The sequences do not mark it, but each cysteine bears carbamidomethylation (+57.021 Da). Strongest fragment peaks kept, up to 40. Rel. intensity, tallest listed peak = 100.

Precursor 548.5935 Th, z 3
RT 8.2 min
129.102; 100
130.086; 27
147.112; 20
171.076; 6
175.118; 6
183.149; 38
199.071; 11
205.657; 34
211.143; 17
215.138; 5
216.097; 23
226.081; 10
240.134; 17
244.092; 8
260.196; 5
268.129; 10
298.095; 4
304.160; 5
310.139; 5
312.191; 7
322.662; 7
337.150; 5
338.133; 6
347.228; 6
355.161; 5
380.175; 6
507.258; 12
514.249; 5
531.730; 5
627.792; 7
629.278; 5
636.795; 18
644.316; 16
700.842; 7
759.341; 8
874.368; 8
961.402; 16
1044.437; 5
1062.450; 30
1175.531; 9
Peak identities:
- 147.112: y1
- 260.196: y2
- 347.228: y3
- 507.258: y4
- 644.316: y5
- 322.662: y5^2+
- 759.341: y6
- 380.175: y6^2+
- 874.368: y7
- 961.402: y8
- 1062.450: y9
- 531.730: y9^2+
- 1175.531: y10
- 636.795: y11^2+
- 700.842: y12^2+
- 244.092: b2
- 129.102: y1-H2O
- 130.086: y1-NH3
- 1044.437: y9-H2O
- 627.792: y11-H2O^2+
- 226.081: b2-H2O
- 355.161: b3-NH3
- 216.097: a2
- 183.149: int PL-CO
- 211.143: int PL
- 215.138: int LT
- 298.095: int HC
- 312.191: int PLT
- 514.249: int PLTSD
- 629.278: int PLTSDD
Rank 1: NEKPLTSDDHCSLK, firm, 99%
Calculated monoisotopic mass: 1642.7621 Da
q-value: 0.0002
Protein match: Myomesin-1 (Myom1, Q62234)
Position in protein: 1591-1604
Organism: Mus musculus

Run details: Sample from Mus musculus. Sample details: genotype: wild type; treatment: anti-DBT antibody pull-down. The protease here was trypsin. Tandem mass spectra were obtained on Q Exactive by means of HCD fragmentation.